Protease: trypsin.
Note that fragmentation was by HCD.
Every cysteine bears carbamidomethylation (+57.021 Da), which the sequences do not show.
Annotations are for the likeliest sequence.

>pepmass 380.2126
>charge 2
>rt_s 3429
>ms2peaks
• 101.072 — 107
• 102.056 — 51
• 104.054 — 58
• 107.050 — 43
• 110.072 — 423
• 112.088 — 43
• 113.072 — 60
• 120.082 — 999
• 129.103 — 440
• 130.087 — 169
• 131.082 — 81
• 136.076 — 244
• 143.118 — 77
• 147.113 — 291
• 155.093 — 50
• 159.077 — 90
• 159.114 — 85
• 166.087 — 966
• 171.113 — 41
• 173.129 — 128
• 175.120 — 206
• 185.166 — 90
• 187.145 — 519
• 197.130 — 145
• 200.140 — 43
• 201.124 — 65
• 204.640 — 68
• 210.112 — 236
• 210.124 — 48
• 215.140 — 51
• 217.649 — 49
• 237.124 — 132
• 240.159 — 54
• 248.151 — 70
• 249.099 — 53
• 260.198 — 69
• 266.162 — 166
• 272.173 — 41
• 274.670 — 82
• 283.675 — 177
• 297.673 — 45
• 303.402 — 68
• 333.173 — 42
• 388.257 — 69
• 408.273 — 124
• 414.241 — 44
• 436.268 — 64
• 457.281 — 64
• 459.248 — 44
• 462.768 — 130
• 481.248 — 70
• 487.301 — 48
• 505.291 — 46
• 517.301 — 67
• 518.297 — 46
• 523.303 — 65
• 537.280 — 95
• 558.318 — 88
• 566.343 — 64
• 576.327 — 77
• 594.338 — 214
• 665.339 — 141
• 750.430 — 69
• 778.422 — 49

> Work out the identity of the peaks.
y1+ +F	166.09
y2+ +A	237.12
b2+ +HK	266.16
b4+ +GI	436.27
b5+ +S	523.30
b6+ +A	594.34
b6++	297.67
b2-H2O+	248.15
b4-NH3++	210.12
b5-H2O+	505.29
b6-H2O+	576.33
a4+	408.27
a6+	566.34
Imm-H	110.07
Imm-F	120.08

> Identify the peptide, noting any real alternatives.
HKGISAF (very likely)

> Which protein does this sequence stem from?
Short-chain specific acyl-CoA dehydrogenase, mitochondrial (Arc42, Q9VDT1), residues 200 to 206.

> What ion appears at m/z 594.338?
Ion b6+ is the peak at m/z 594.338: the first 6 residues (HKGISA), charge 1+.

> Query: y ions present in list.
y1 and y2.

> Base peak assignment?
The signal at m/z 120.082 corresponds to Imm-F, namely the immonium ion of phenylalanine.